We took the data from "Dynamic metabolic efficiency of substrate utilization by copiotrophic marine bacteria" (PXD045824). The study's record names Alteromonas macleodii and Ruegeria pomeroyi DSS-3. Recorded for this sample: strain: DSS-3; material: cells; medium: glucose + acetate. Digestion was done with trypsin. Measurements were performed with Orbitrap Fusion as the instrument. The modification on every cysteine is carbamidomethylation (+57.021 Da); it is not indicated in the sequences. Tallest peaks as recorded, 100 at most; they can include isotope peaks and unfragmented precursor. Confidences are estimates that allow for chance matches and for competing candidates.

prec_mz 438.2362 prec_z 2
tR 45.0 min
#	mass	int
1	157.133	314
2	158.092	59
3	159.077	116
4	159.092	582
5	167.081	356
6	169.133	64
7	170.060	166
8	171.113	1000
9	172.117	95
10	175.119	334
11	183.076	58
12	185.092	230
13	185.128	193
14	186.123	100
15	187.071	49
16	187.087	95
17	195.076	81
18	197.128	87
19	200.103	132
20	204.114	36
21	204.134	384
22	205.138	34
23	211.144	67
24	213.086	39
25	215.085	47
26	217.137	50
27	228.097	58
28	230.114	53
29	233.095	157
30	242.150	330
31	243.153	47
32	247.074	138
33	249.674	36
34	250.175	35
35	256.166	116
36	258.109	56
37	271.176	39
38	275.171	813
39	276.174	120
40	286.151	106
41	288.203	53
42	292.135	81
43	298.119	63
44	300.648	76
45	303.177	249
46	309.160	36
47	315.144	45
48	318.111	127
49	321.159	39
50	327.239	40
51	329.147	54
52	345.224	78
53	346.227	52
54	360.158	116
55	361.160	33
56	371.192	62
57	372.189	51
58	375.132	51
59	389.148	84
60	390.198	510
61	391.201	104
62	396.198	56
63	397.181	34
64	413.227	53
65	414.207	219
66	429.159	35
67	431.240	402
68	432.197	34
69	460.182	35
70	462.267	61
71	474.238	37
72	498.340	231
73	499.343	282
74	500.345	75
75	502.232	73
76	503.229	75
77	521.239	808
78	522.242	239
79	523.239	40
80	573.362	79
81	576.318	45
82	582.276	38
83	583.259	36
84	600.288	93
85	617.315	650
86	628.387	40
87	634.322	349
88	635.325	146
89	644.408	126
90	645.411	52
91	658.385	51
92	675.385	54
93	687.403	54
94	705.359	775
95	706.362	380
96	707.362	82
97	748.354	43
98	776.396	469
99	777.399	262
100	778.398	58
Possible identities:
1. VAAIMDAGK | 0.99
Modified residues: none | Calculated monoisotopic mass: 874.4582 Da | Cleavages seen: 7 of 8 | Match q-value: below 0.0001 | Residues whose order the peaks leave open: G8-K9
Peak assignments: 204.13 y2+ | 275.17 y3+ | 390.20 y4+ | 521.24 y5+ | 634.32 y6+ | 705.36 y7+ | 776.40 y8+ | 171.11 b2+ | 242.15 b3+ | 186.12 y2-H2O+ | 372.19 y4-H2O+ | 187.09 y4-NH3++ | 503.23 y5-H2O+ | 157.13 internal-AI-CO | 159.08 internal-DA-CO | 185.13 internal-AI | 187.07 internal-DA | 247.07 internal-MD | 256.17 internal-AAI | 318.11 internal-MDA | 360.16 internal-IMD | 375.13 internal-MDAG | 172.12 b2+ isotope | 205.14 y2+ isotope | 243.15 b3+ isotope | 276.17 y3+ isotope | 361.16 internal-IMD isotope | 391.20 y4+ isotope | 522.24 y5+ isotope | 635.33 y6+ isotope | 706.36 y7+ isotope | 707.36 y7+ 2nd isotope | 777.40 y8+ isotope | 778.40 y8+ 2nd isotope